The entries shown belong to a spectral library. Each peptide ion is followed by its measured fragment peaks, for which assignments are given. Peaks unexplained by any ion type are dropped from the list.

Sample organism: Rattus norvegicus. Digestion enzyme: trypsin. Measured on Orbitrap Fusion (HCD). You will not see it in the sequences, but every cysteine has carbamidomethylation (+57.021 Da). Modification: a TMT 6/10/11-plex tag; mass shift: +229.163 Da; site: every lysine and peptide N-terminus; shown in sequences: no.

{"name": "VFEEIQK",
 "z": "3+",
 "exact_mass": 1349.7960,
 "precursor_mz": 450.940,
 "masses": [120.081,230.170,244.157,301.244,329.239,376.276,448.314,476.307,486.324,487.308,504.335,577.355,605.350,617.419,706.398,734.393],
 "heights": [163,820,109,304,694,999,221,579,84,476,772,295,906,65,349,633],
 "ann": ["immonium F","whole tag","y2-17^2","a1","b1","y1","a2","b2","y2-18","y2-17","y2","a3","b3","y3","a4","b4"]}
Confidence: 98%

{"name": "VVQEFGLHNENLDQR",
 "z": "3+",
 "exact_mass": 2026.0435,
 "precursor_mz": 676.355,
 "masses": [120.081,175.119,230.170,244.093,252.109,286.151,301.244,303.178,329.239,428.308,556.366,645.332,657.415,685.409,774.374,832.478,871.391,888.417,889.499,974.588,1002.582,1025.477],
 "heights": [358,232,652,76,95,152,138,999,298,278,262,89,117,433,87,166,84,293,521,112,207,93],
 "ann": ["immonium F","y1","whole tag","int NE","int HN","y2-17","a1","y2","b1","b2","b3","y5","a4","b4","y6","b5","y7-17","y7","b6","a7","b7","y8"]}
Confidence: 99%

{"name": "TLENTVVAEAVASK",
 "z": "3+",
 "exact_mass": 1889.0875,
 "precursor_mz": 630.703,
 "masses": [143.118,171.113,173.092,201.087,230.170,272.124,300.155,331.218,376.276,444.256,444.302,463.308,493.790,534.345,573.345,633.414,687.388,704.451,760.441,770.425,788.435,833.493,859.509,869.493,887.504,904.530,986.572,1057.609],
 "heights": [107,89,84,182,454,74,74,88,459,224,147,656,145,804,335,333,379,163,150,471,999,69,100,110,791,84,216,103],
 "ann": ["int VA-28","int VA","int AE-28","int AE","whole tag","int AEA","int VAE","b1","y1","y7-17^2","b2","y2","y8-17^2","y3","b3","y4","b4","y5","a5","b5-18","b5","y6","a6","b6-18","b6","y7","b7","b8"]}
Confidence: 99%

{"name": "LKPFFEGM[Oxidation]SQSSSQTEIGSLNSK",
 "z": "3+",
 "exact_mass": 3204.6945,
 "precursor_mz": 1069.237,
 "masses": [216.098,230.170,315.259,343.254,350.760,376.276,463.308,472.821,546.355,577.351,610.876,639.387,639.889,672.518,690.435,700.513,777.467,834.488,916.638,944.635,947.571,1076.612,1177.660,1220.743,1221.748],
 "heights": [88,999,121,171,106,185,243,96,109,235,181,221,241,135,103,353,104,319,73,66,123,50,59,52,63],
 "ann": ["int SQ","whole tag","a1","b1","b2^2","y1","y2","b4^2","b5^2","y3","b6^2","b7^2","b7^2 isotope","a2","y4","b2","y5","y6","a4","b4","y7","y8","y9","b6","b6 isotope"]}
Confidence: 99%

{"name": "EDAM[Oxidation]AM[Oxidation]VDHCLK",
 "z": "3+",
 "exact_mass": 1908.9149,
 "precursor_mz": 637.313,
 "masses": [225.098,230.170,253.093,298.097,331.218,359.213,376.276,393.729,446.245,451.242,474.240,489.360,545.277,628.315,649.391,692.313,699.352,763.350,786.450,846.388,901.476,1060.482],
 "heights": [129,538,166,115,147,113,742,346,223,86,392,761,444,349,999,194,419,179,305,132,191,122],
 "ann": ["int DH-28","whole tag","int DH","int HC","a1","b1","y1","y4^2","a2","y5^2","b2","y2","b3","b4-64","y3","b4","b5-64","b5","y4","b6-64","y5","b8-64"]}
Confidence: 99%